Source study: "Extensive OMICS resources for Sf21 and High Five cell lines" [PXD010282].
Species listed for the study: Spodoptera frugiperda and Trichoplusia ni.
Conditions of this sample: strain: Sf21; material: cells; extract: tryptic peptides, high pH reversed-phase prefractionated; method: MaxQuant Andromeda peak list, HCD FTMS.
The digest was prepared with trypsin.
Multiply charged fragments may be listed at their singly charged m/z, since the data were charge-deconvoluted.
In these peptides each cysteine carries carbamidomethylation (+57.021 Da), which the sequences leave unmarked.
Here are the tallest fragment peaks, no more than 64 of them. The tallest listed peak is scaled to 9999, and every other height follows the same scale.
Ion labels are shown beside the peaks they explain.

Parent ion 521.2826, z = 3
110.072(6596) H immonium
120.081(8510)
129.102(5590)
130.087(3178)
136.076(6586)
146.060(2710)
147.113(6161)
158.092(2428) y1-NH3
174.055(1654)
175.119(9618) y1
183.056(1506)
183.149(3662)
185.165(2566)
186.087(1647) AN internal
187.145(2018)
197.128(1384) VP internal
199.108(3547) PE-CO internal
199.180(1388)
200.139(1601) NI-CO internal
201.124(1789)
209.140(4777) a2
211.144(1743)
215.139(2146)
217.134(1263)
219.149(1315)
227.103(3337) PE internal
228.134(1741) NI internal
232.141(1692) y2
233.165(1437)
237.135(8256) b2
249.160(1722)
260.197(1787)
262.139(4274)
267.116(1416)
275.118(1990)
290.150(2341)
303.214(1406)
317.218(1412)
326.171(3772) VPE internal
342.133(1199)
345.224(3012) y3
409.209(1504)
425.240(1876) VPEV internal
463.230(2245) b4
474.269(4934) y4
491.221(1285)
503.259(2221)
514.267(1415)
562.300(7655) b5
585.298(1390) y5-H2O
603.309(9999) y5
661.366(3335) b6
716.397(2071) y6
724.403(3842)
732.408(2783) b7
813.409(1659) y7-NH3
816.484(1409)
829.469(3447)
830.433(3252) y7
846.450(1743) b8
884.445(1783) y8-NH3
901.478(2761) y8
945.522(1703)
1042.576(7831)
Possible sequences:
* HVPEVVANIEELGR (0.99)
Modifications: none | Theoretical neutral mass: 1560.8260 Da | Explained intensity: 51% | Backbone bonds with an ion: 11 of 13